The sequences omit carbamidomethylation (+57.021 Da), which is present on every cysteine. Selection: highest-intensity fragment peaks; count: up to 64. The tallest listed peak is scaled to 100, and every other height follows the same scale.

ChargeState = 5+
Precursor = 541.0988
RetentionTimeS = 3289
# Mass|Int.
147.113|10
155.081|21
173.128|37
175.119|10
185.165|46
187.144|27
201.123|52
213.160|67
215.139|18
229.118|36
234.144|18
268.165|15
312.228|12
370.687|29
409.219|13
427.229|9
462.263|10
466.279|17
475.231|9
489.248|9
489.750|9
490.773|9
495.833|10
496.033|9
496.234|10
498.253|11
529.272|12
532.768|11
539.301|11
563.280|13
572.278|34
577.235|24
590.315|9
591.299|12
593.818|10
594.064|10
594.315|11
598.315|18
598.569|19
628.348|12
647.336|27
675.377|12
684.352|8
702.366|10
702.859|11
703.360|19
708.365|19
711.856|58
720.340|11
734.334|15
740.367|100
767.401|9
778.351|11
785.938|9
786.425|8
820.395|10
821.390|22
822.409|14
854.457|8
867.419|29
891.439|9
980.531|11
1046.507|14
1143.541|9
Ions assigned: 147.113 y1 | 185.165 a2 | 213.160 b2 | 234.144 y2 | 268.165 internal PGI | 312.228 b3 | 462.263 y4 | 475.231 y8++ | 563.280 y10-H2O++ | 572.278 y10++ | 591.299 y5 | 708.365 y20+++ | 711.856 y13-NH3++ | 720.340 y6 | 821.390 y7 | 1046.507 y9 | 1143.541 y10
Rank 1: VLVPGIPGHHAAIKPAPPQTEQ(deam)VESK (confidence 90%)
Modified residues: deamidation on Q22
Formula: C122H197N33O36
Calculated mass: 2700.4599 Da
Precursor error: -0.8 ppm
Backbone bonds with an ion: 12 of 25
Protein match: WD repeat-containing protein 43 (WDR43, Q15061)
Taxon: Homo sapiens
Neutral mass: 2700.458 Da
Residues the ladder does not order: V1-L2, P4-I6, P7-A16, V23-E24

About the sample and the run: In terms of species, the sample is from Homo sapiens. Experimental condition: strain: NB4; material: cells; medium: RPMI-1640; method: label-free nanoLC-MS/MS, Q Exactive, Top10 HCD. Protease used: trypsin. The peptide ions were fragmented by HCD.